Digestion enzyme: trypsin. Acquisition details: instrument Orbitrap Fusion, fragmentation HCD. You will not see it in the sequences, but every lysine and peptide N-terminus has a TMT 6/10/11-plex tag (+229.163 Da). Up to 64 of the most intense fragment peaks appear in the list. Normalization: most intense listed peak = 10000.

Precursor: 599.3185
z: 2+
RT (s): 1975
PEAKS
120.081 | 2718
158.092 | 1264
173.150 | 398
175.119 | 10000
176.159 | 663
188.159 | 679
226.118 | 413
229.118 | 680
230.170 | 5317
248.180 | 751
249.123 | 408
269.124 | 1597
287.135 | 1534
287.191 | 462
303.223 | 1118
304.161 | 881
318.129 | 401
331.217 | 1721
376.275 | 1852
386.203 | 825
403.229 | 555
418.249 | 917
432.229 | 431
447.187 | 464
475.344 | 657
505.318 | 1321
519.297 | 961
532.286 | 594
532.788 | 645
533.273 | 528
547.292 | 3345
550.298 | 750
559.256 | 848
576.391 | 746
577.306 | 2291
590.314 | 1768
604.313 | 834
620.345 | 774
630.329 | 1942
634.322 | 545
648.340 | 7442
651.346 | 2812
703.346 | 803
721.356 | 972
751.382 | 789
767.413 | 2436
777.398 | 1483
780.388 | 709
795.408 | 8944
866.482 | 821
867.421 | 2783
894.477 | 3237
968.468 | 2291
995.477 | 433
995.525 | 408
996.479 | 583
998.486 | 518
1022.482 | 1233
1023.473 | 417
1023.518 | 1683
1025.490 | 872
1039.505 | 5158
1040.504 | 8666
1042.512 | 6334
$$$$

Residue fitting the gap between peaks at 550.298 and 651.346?
The separation is 101.048, consistent with threonine (T) at residue mass 101.048.

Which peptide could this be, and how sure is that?
TSETFVER (0.99)

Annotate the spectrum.
175.119 -> y1, 304.161 -> y2, 403.229 -> y3, 550.298 -> y4, 651.346 -> y5, 780.388 -> y6, 867.421 -> y7, 331.217 -> b1, 418.249 -> b2, 547.292 -> b3, 648.340 -> b4, 795.408 -> b5, 894.477 -> b6, 1023.518 -> b7, 158.092 -> y1-NH3, 287.135 -> y2-NH3, 386.203 -> y3-NH3, 532.286 -> y4-H2O, 533.273 -> y4-NH3, 634.322 -> y5-NH3, 630.329 -> b4-H2O, 777.398 -> b5-H2O, 303.223 -> a1, 519.297 -> a3, 620.345 -> a4, 767.413 -> a5, 866.482 -> a6, 995.525 -> a7, 590.314 -> parent-H2O++, 229.118 -> internal VE, 249.123 -> internal TF, 318.129 -> internal SET, 120.081 -> immonium F, 230.170 -> tag ion